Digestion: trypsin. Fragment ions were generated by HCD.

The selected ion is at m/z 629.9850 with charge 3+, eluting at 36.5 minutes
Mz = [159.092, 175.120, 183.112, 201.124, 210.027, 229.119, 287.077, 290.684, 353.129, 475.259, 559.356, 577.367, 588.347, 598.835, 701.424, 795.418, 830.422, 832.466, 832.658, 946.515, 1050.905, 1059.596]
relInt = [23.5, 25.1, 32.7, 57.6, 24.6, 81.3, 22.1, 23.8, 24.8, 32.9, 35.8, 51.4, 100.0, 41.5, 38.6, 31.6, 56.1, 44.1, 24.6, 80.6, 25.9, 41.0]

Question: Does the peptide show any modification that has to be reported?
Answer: No, nothing to report.

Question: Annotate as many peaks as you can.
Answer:
mz,ion
175.120,y1 +R
475.259,y4 +SNV
588.347,y5 +L
701.424,y6 +I
832.466,y7 +M
946.515,y8 +N
1059.596,y9 +L
598.835,y10^2 +H
830.422,y14^2
229.119,b2 +LD
201.124,a2

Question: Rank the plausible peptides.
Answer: LDAYDNHLNMILSNVR
Probability: 99%

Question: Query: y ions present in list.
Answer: y1, y4, y5, y6, y7, y8, y9, y10 and y14.

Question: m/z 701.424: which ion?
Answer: mz=701.424; ion=y6; description=the last 6 residues (ILSNVR), charge 1+

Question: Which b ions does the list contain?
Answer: b2.